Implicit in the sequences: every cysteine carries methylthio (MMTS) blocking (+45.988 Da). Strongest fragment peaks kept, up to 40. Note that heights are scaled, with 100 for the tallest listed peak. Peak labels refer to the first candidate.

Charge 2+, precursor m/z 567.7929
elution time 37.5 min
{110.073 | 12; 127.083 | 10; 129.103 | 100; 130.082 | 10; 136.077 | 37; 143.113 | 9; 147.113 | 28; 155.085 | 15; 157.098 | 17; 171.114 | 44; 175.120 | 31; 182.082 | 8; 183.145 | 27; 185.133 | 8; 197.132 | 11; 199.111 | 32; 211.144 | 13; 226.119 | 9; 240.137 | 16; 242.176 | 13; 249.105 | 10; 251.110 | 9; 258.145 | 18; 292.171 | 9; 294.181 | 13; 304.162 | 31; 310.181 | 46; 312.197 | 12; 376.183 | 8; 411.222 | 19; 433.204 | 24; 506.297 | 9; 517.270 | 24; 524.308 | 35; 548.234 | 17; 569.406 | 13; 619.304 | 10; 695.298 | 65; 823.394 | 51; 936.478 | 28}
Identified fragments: [(175.120, "y1 +R"), (304.162, "y2 +E"), (433.204, "y3 +E"), (548.234, "y4 +D"), (695.298, "y5 +F"), (823.394, "y6 +K"), (936.478, "y7 +L"), (517.270, "y8²⁺ +P"), (199.111, "b2 +TP"), (312.197, "b3 +L"), (294.181, "b5²⁺ +KF"), (171.114, "a2"), (211.144, "PL internal")]
Candidate sequences:
1. TPLKFDEER (0.99)
Theoretical neutral mass: 1133.5717 Da
Error: -0.4 ppm
Explained intensity: 43%
Cleavages seen: 8 of 8
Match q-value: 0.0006
Protein's organism: Solanum tuberosum
Order not shown by the fragments: none

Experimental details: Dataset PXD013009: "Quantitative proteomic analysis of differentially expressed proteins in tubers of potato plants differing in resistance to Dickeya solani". This sample is of Solanum tuberosum origin. Experimental condition: material: tuber tissue. Digestion of the proteins employed trypsin. Source instrument: Q Exactive.